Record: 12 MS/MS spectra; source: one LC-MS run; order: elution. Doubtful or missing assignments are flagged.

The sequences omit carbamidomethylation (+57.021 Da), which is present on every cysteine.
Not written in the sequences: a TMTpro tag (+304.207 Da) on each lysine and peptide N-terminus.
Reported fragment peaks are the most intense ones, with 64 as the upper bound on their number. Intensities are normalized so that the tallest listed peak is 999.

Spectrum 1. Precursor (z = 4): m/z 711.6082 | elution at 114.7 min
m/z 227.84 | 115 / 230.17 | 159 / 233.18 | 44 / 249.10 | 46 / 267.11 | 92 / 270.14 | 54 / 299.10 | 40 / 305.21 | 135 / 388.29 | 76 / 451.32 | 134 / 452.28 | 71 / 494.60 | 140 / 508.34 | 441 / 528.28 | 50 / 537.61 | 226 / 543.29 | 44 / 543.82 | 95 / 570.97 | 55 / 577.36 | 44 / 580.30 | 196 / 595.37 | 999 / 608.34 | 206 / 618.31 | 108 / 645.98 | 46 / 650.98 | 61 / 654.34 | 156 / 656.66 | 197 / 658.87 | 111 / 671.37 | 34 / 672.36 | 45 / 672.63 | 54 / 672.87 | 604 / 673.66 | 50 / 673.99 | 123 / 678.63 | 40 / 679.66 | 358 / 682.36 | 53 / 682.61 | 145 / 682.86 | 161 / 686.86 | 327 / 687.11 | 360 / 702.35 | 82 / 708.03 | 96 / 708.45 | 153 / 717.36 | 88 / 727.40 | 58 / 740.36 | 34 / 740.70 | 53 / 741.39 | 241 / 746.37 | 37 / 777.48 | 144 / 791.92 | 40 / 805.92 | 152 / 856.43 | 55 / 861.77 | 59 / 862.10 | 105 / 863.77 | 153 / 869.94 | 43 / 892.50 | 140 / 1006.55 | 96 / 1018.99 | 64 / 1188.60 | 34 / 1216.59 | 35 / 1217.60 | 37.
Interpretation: FSDKEEHEQNDS[Phospho]ISGK via the M+1 peak - 0.99
From protein: PHD finger protein 3 (PHF3, Q92576)
Neutral mass: 2842.404 Da (M+1 peak)
Residues whose order the peaks leave open: S2-D3
Assigned peaks:
internal-EH-H2O	249.10
internal-EH	267.11
intact tag	305.21
y1	451.32
b1	452.28
b7+++	494.60
y2	508.34
b8+++	537.61
b4++	543.82
y3-H2O	577.36
b9+++	580.30
y3	595.37
b5++	608.34
b10+++	618.31
b3	654.34
b11+++	656.66
b6++	672.87
p-H3PO4++++	686.86
p-H3PO4++++ isotope	687.11
y4	708.45
b7++	741.39
y5-H3PO4	777.48
b8++	805.92
b9++	869.94
y6-H3PO4	892.50
y7-H3PO4	1006.55
b12-H3PO4++	1018.99

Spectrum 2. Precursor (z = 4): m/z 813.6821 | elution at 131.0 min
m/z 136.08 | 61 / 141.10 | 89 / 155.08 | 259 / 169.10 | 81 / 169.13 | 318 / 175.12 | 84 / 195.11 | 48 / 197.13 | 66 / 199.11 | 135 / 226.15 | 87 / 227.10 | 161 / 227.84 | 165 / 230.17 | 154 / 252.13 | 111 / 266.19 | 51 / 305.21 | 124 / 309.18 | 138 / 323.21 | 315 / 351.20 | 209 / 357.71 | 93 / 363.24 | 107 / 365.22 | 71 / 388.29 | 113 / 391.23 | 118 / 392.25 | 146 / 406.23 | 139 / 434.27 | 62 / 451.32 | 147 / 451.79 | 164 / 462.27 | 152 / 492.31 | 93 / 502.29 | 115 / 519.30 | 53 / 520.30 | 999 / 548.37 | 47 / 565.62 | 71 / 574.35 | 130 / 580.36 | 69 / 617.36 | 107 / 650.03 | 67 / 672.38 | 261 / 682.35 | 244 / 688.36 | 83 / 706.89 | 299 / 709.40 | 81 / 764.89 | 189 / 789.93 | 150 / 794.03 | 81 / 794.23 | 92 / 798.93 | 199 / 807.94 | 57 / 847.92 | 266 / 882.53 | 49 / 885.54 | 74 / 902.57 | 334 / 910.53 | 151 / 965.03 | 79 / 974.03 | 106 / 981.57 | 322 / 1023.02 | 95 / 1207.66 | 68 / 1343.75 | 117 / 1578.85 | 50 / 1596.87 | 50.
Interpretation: SQPPPVAPEPGPVPSS[Phospho]PSQEPPTKR - 0.90
From protein: UBX domain-containing protein 1 (UBXN1, Q04323)
Neutral mass: 3250.699 Da
Specificity: one end was not made by the enzyme
Residues whose order the peaks leave open: P4-V6, P8-E9, P10-V13, P14-S16, P17-E20, P21-K24
Assigned peaks:
internal-AP-CO	141.10
internal-PG	155.08
internal-AP	169.10
internal-PV-CO	169.13
y1	175.12
internal-PP	195.11
internal-PV	197.13
internal-PT	199.11
internal-PE	227.10
internal-PGP	252.13
intact tag	305.21
internal-PGPV	351.20
internal-PPVA	365.22
internal-PPPV	391.23
b1	392.25
y5++	451.79
internal-PPPVA	462.27
a2	492.31
b2-H2O	502.29
b2	520.30
y12+++	565.62
b3	617.36
y9++	672.38
y16+++	682.35
y10-H3PO4++	706.89
y12-H3PO4++	798.93
y12++	847.92
a6	882.53
y5-NH3	885.54
y5	902.57
b6	910.53
y16-H3PO4++	974.03
b7	981.57
y16++	1023.02
b9	1207.66
y9	1343.75
y12-H3PO4	1596.87

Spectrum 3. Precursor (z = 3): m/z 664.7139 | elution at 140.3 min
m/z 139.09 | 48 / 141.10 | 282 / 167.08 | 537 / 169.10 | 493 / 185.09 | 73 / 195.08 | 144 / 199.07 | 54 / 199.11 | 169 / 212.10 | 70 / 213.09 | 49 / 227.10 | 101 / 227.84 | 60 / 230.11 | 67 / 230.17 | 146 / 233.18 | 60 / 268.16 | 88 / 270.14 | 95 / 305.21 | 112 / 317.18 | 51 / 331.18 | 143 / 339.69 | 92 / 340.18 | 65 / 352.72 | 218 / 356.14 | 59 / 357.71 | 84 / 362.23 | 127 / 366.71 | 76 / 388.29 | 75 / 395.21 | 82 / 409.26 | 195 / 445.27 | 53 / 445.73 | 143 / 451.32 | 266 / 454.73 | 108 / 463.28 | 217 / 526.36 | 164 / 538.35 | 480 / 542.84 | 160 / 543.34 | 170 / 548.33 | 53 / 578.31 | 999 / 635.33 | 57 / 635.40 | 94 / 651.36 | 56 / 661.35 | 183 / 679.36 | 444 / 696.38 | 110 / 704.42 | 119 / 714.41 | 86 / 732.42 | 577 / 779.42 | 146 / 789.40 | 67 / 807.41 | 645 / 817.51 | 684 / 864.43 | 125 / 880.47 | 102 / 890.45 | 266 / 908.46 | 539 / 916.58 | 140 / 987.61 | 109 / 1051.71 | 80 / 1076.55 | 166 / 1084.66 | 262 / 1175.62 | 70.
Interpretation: GTDTQTPAVLS[Dehydrated]PSK - 0.90
From protein: 28S rRNA (cytosine(4447)-C(5))-methyltransferase (NOP2, P46087)
Neutral mass: 1991.120 Da
Residues whose order the peaks leave open: none
Assigned peaks:
internal-S[Dehydrated]P-CO	139.09
internal-PA-CO	141.10
internal-S[Dehydrated]P	167.08
internal-PA	169.10
internal-PS	185.09
internal-TP	199.11
internal-TQ-H2O	212.10
internal-TQ	230.11
internal-PAV	268.16
internal-TPA	270.14
intact tag	305.21
y4++	352.72
b1	362.23
y5++	409.26
b2-H2O	445.27
y1	451.32
b2	463.28
y2	538.35
y8++	542.84
y8++ isotope	543.34
b3	578.31
y3	635.40
a4	651.36
b4-H2O	661.35
b4	679.36
y4	704.42
a5	779.42
b5-H2O	789.40
b5	807.41
y5	817.51
a6	880.47
b6-H2O	890.45
b6	908.46
y6	916.58
y7	987.61
b8	1076.55
y8	1084.66
b9	1175.62

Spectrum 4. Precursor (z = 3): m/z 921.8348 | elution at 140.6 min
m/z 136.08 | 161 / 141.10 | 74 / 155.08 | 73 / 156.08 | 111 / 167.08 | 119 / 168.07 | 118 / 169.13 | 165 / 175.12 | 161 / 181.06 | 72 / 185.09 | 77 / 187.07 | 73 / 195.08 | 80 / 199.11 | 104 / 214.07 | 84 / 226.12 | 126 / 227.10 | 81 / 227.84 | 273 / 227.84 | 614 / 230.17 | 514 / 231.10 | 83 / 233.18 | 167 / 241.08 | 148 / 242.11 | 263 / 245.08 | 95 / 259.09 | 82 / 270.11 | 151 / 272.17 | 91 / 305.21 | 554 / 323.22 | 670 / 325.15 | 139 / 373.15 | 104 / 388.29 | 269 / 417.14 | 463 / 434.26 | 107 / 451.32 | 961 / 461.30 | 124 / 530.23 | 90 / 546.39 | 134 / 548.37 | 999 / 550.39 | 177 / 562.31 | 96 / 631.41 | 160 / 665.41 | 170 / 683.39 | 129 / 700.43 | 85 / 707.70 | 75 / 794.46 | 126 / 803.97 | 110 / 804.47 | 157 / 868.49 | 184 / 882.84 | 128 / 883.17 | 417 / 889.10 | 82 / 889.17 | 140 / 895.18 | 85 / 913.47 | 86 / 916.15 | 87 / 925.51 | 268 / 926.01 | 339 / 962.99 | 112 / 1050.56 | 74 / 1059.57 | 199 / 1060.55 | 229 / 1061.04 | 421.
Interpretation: EQLKEELQENPST[Phospho]PK via the M+1 peak - 0.75; or EQLKEELQENPS[Phospho]TPK via the M+1 peak - 0.05
Neutral mass: 2762.483 Da (M+1 peak)
Assigned peaks (best match):
intact tag	305.21
b1	434.26
y1	451.32
y2	548.37
b2	562.31
y3-H3PO4	631.41
b6++	683.39
b8++	803.97
b8++ isotope	804.47
b9++	868.49
y5	913.47
b10++	925.51
b10++ isotope	926.01

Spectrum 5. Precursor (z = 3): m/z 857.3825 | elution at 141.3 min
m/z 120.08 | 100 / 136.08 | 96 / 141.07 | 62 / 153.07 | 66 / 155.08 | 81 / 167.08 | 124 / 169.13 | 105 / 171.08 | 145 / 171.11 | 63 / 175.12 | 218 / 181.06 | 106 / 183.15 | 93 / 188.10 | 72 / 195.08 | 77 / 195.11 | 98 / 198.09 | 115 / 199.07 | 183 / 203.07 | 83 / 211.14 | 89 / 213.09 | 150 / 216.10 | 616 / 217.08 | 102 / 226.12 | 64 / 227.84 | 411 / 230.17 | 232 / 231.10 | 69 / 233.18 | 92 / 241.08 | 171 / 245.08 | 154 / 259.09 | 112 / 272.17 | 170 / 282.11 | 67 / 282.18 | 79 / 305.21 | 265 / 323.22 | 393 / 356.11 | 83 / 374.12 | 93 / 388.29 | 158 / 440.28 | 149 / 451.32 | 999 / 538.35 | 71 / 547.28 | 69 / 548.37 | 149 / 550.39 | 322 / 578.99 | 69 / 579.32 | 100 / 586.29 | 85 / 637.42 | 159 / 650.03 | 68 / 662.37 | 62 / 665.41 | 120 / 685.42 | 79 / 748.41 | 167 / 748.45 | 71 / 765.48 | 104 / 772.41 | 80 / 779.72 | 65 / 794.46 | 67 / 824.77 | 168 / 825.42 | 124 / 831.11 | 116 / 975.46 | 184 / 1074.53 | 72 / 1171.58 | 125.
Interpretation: SLGGES[Phospho]SGGTT[Phospho]PVGSFHTEAAR via the M+1 peak - 0.30; or SLGGES[Phospho]S[Phospho]GGTTPVGSFHTEAAR via the M+1 peak - 0.20; or SLGGESS[Phospho]GGTT[Phospho]PVGSFHTEAAR via the M+1 peak - 0.15; or SLGGES[Phospho]SGGT[Phospho]TPVGSFHTEAAR via the M+1 peak - 0.05
Neutral mass: 2569.126 Da (M+1 peak)
Assigned peaks (best match):
immonium F	120.08
y1	175.12
intact tag	305.21
y5	547.28
y11++	586.29
b5	748.41
y9	975.46
y10	1074.53
y11	1171.58

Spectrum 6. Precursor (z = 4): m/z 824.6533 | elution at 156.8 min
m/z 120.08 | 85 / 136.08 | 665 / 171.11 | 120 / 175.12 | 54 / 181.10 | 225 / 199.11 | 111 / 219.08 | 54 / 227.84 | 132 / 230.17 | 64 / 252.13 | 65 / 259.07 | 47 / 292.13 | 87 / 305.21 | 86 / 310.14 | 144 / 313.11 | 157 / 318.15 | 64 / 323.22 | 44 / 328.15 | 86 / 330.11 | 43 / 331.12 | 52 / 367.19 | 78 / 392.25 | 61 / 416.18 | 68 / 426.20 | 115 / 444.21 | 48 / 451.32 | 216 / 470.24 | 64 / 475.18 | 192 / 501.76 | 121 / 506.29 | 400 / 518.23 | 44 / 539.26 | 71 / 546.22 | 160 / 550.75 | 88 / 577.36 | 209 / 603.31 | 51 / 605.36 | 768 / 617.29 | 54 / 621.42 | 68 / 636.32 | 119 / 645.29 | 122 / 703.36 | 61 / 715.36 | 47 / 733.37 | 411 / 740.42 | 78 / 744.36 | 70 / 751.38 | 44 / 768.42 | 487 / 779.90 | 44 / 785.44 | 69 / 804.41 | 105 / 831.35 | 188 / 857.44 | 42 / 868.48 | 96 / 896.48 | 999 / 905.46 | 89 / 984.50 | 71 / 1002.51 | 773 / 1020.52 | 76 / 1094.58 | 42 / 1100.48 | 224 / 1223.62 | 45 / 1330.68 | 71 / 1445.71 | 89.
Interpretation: SNVYQPTEM[Oxidation]AVVLN[Deamidated]GGTIPTAPPS[Phospho]HTGR - 0.90
From protein: G-protein coupled receptor family C group 5 member B (GPRC5B, Q9NZH0)
Neutral mass: 3294.584 Da
Residues whose order the peaks leave open: P6-T7, M9-I18, P19-A21, P22-S24, H25-G27
Assigned peaks:
immonium Y	136.08
internal-AV	171.11
y1	175.12
internal-PT-H2O	181.10
internal-PT	199.11
internal-M[Oxidation]A	219.08
internal-YQ	292.13
intact tag	305.21
internal-PTE-H2O	310.14
internal-M[Oxidation]AV	318.15
internal-PTE	328.15
internal-N[Deamidated]GGT	331.12
y7-H3PO4++	367.19
b1	392.25
y7++	416.18
y4	470.24
internal-PTEM[Oxidation]	475.18
y10-H3PO4++	501.76
b2	506.29
y5-H3PO4	539.26
internal-PTEM[Oxidation]A	546.22
y10++	550.75
a3	577.36
b3	605.36
y6-H3PO4	636.32
internal-PTEM[Oxidation]AV	645.29
y7-H3PO4	733.37
a4	740.42
b4	768.42
y16-H3PO4++	779.90
y8-H3PO4	804.41
y7	831.35
a5	868.48
b5	896.48
y9-H3PO4	905.46
y10-H3PO4	1002.51
b7	1094.58
y10	1100.48
b8	1223.62
y14-H3PO4	1330.68
y15-H3PO4	1445.71

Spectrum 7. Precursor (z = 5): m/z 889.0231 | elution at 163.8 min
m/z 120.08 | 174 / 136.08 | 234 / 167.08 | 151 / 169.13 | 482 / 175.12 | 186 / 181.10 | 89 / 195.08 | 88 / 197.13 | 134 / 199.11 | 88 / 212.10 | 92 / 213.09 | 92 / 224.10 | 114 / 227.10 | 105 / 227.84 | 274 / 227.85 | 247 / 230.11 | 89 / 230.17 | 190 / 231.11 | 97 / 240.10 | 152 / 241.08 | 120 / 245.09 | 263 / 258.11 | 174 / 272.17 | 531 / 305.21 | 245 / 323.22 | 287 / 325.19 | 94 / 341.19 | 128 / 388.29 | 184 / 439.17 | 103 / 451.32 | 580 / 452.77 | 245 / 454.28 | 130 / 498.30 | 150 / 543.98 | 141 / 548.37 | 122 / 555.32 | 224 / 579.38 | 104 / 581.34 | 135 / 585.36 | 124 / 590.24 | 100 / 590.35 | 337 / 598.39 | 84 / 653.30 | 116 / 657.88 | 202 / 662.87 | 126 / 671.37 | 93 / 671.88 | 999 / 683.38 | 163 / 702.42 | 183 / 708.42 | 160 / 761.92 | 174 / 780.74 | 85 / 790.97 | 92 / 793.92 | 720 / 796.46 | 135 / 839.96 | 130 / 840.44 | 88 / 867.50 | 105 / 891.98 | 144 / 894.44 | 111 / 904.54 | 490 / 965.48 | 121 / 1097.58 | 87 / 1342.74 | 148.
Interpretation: EKEPSYPM[Oxidation]PVQETQAPES[Phospho]PGENSEQALQTLS[Phospho]PR via the M+2 peak - 0.55; or EKEPSYPM[Oxidation]PVQETQAPESPGENS[Phospho]EQALQTLS[Phospho]PR via the M+2 peak - 0.25; or EKEPSYPM[Oxidation]PVQET[Phospho]QAPESPGENSEQALQTLS[Phospho]PR via the M+2 peak - 0.05
From protein: Mitochondrial antiviral-signaling protein (MAVS, Q7Z434)
Neutral mass: 4440.079 Da (M+2 peak)
Assigned peaks (best match):
immonium Y	136.08
internal-PV-CO	169.13
y1	175.12
internal-PV	197.13
internal-EP-CO	199.11
internal-TQ-H2O	212.10
internal-EP	227.10
internal-TQ	230.11
internal-QE-H2O	240.10
internal-PM[Oxidation]	245.09
internal-QE	258.11
y2	272.17
intact tag	305.21
internal-PVQ	325.19
y3-H3PO4	341.19
y3	439.17
y4-H3PO4	454.28
b3++	498.30
y5-H3PO4	555.32
b5-H2O++	581.34
b5++	590.35
y5	653.30
b6-H2O++	662.87
b6++	671.88
y6-H3PO4	683.38
b8++	793.92
y7-H3PO4	796.46
y8-H3PO4	867.50
b10++	891.98
y7	894.44
y8	965.48
b6	1342.74

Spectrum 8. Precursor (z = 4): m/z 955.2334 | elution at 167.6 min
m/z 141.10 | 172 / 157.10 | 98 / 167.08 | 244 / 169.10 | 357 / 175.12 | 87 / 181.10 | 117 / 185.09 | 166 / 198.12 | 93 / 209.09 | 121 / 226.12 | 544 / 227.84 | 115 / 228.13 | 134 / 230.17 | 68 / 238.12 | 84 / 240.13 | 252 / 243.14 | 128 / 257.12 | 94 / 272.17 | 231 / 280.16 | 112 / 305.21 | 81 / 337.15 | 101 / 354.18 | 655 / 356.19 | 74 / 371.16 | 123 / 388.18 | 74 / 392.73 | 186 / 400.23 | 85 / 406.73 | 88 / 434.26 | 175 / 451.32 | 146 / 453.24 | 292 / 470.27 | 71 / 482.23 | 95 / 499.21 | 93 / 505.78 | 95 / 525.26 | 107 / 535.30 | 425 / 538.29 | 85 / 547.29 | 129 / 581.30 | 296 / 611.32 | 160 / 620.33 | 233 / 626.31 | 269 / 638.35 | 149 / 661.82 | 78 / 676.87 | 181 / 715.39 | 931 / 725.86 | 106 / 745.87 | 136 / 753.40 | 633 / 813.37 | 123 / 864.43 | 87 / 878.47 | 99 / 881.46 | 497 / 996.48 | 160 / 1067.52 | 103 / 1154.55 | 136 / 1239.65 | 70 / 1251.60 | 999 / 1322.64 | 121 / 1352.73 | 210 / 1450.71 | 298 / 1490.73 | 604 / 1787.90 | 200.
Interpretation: Q[Deamidated]T[Phospho]PTPPTTQLPQQVQPSLPAAPSADQPQQQPR - 0.90
From protein: Histone acetyltransferase p300 (EP300, Q09472)
Neutral mass: 3816.904 Da
Residues whose order the peaks leave open: T2-T4, P5-L10, P11-Q15, P16-L18, P19-A20, P27-Q29
Assigned peaks:
internal-PA-CO	141.10
internal-PS-CO	157.10
internal-PS-H2O	167.08
internal-PA	169.10
y1	175.12
internal-PS	185.09
internal-PQ-CO	198.12
internal-PQ	226.12
internal-QV	228.13
internal-PAA	240.13
internal-QQ	257.12
y2	272.17
intact tag	305.21
internal-PQQ	354.18
internal-QQV	356.19
internal-PSAD	371.16
y3	400.23
b1	434.26
internal-PQQV	453.24
internal-QPQQ	482.23
internal-PSADQ	499.21
y9-H2O++	525.26
internal-PQQVQ	581.30
y11++	626.31
internal-PPTTQL	638.35
y12++	661.82
b4-H3PO4	715.39
y14++	745.87
y6	753.40
b4	813.37
y7-NH3	864.43
y7	881.46
y8	996.48
y9	1067.52
y10	1154.55
b9-H3PO4	1239.65
y11	1251.60
y12	1322.64
b10-H3PO4	1352.73
b10	1450.71
y14	1490.73
y17	1787.90

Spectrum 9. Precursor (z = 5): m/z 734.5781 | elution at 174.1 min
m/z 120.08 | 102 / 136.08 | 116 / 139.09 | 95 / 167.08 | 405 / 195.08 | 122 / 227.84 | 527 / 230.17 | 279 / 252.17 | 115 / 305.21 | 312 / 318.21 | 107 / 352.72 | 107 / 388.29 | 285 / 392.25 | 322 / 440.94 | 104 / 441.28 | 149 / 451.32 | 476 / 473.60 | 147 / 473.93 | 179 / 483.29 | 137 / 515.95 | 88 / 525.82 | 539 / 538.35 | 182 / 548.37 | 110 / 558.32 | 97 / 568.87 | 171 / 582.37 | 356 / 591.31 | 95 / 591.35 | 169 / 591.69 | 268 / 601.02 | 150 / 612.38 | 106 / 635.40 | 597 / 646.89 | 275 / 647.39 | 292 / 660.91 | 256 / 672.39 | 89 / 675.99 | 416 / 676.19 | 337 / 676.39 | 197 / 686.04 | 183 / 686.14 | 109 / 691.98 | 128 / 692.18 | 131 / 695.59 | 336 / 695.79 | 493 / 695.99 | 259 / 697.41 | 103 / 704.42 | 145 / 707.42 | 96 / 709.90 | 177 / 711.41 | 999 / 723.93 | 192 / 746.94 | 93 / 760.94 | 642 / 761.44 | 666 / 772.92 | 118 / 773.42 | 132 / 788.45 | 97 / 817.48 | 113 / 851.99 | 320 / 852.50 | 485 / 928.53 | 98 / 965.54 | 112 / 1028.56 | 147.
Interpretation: SPEKIEEVLS[Phospho]PEGS[Phospho]PSKS[Phospho]PSK - 0.98
From protein: Gamma-adducin (ADD3, Q9UEY8)
Neutral mass: 3667.854 Da
Residues whose order the peaks leave open: P2-K4, S10-S14, P15-S18
Assigned peaks:
intact tag	305.21
y3++	318.21
y4-H3PO4++	352.72
b1	392.25
y1	451.32
y7+++	473.60
y7+++ isotope	473.93
b4++	525.82
y2	538.35
y5-H3PO4++	568.87
b5++	582.37
y6-H3PO4++	612.38
y3	635.40
b6++	646.89
b6++ isotope	647.39
y7-H3PO4++	660.91
y4-H3PO4	704.42
y7++	709.90
b7++	711.41
b8++	760.94
b8++ isotope	761.44
y9-H3PO4++	772.92
y9-H3PO4++ isotope	773.42
b9++	817.48
b10-H3PO4++	851.99
b10-H3PO4++ isotope	852.50

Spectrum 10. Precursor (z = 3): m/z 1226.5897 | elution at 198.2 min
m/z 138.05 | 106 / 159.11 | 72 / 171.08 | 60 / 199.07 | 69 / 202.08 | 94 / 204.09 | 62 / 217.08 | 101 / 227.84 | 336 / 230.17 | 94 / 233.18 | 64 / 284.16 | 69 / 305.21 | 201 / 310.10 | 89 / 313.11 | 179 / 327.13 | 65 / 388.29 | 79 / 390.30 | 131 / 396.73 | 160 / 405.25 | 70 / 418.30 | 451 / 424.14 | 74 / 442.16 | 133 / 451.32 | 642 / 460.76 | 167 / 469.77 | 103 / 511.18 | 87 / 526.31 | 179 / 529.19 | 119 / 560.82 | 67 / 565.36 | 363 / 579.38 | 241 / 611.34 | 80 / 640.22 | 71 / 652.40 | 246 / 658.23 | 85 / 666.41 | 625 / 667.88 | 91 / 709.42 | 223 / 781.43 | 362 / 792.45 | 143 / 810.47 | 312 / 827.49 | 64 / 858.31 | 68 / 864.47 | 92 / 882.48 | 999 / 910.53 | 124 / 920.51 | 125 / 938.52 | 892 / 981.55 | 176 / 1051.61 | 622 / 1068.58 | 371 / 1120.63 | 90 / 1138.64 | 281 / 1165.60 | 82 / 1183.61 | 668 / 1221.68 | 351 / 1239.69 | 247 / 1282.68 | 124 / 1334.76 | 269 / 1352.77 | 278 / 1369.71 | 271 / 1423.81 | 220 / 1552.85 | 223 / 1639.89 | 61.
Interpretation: LFSGTQISTIAESEDS[Phospho]QESVDSVTDSQK via the M+1 peak - 0.80; or LFSGTQISTIAES[Phospho]EDSQESVDSVTDSQK via the M+1 peak - 0.10
Neutral mass: 3676.747 Da (M+1 peak)
Assigned peaks (best match):
internal-ES-H2O	199.07
internal-ES	217.08
intact tag	305.21
a1	390.30
b1	418.30
y1	451.32
b2	565.36
y2	579.38
b3	652.40
y3	666.41
b4	709.42
y4	781.43
b5-H2O	792.45
b5	810.47
y5-H2O	864.47
y5	882.48
a6	910.53
b6-H2O	920.51
b6	938.52
y6	981.55
b7	1051.61
y7	1068.58
b8-H2O	1120.63
b8	1138.64
y8-H2O	1165.60
y8	1183.61
b9-H2O	1221.68
b9	1239.69
y9	1282.68
b10-H2O	1334.76
b10	1352.77
y10	1369.71
b11	1423.81
b12	1552.85
b13	1639.89

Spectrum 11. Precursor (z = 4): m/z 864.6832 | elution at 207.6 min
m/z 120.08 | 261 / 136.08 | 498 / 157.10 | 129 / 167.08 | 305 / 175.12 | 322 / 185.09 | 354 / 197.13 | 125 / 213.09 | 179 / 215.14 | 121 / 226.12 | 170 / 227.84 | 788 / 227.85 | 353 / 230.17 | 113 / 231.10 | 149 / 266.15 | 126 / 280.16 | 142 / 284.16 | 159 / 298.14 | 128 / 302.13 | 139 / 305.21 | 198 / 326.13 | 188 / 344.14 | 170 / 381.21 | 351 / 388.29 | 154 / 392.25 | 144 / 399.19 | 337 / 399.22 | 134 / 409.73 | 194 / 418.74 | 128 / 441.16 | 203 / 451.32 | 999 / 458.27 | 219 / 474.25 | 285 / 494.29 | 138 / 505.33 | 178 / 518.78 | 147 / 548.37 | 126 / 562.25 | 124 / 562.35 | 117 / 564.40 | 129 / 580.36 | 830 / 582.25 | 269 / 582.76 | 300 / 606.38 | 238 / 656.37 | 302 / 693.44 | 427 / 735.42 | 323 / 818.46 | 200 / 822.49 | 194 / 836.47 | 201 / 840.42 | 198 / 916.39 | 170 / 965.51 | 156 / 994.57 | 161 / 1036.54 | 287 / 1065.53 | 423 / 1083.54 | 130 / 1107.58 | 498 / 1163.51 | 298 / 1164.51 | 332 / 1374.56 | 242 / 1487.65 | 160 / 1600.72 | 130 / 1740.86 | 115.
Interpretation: SLTETEAAPSLTLPSVDYIPQDS[Phospho]PTPSVR - 0.98
From protein: Uncharacterized protein C6orf132 (C6orf132, Q5T0Z8)
Neutral mass: 3454.704 Da
Specificity: one end was not made by the enzyme
Residues whose order the peaks leave open: P9-I19, P20-S23, P26-V28
Assigned peaks:
immonium Y	136.08
y1	175.12
internal-PSV-H2O	266.15
y5++	280.16
internal-PSV	284.16
internal-TEA	302.13
intact tag	305.21
b1	392.25
internal-PSVD	399.19
internal-PSLT	399.22
y4	458.27
b2	505.33
internal-PSVDY	562.25
y10++	582.25
y10++ isotope	582.76
b3	606.38
y6	656.37
b4	735.42
b5-H2O	818.46
b5	836.47
y8-H3PO4	840.42
b6	965.51
b7	1036.54
y10-H3PO4	1065.53
b8	1107.58
y10	1163.51
y10 isotope	1164.51

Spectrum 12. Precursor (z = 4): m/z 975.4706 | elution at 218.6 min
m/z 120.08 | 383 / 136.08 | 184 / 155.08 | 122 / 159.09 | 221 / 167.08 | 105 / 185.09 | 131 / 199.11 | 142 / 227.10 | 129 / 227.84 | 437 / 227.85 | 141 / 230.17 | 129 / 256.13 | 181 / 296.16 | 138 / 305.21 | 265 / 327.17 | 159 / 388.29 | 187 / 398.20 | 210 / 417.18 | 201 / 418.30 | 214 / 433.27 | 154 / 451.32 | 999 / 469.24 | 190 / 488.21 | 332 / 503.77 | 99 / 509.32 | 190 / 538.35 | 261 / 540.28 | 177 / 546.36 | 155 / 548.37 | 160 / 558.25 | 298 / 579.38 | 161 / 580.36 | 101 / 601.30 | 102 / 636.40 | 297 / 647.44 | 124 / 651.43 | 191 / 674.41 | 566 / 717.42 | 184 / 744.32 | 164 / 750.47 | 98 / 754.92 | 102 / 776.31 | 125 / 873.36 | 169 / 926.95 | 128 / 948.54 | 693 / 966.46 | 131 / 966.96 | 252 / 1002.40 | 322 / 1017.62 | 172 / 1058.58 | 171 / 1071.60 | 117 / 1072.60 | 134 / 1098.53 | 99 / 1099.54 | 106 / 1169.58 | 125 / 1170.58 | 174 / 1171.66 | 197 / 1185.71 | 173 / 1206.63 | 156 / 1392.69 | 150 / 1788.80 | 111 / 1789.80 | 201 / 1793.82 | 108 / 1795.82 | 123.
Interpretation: QLQPASELWS[Phospho]S[Phospho]DGAAGLVGS[Phospho]LQEVTIHEK - 0.45; or QLQPASELWS[Phospho]SDGAAGLVGS[Phospho]LQEVT[Phospho]IHEK - 0.10; or QLQPASELWSS[Phospho]DGAAGLVGS[Phospho]LQEVT[Phospho]IHEK - 0.10; or QLQPASELWS[Phospho]S[Phospho]DGAAGLVGSLQEVT[Phospho]IHEK - 0.10
Neutral mass: 3897.853 Da
Assigned peaks (best match):
immonium W	159.09
internal-PAS	256.13
intact tag	305.21
b1	433.27
y1	451.32
b2	546.36
y2	580.36
b3	674.41
y3	717.42
b7	1058.58
b8	1171.66

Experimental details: Material from Homo sapiens was analysed. Sample conditions: method: TMTpro 18-plex, Orbitrap HCD MS2. Protein cleavage by trypsin. The technique used to fragment the peptides was HCD.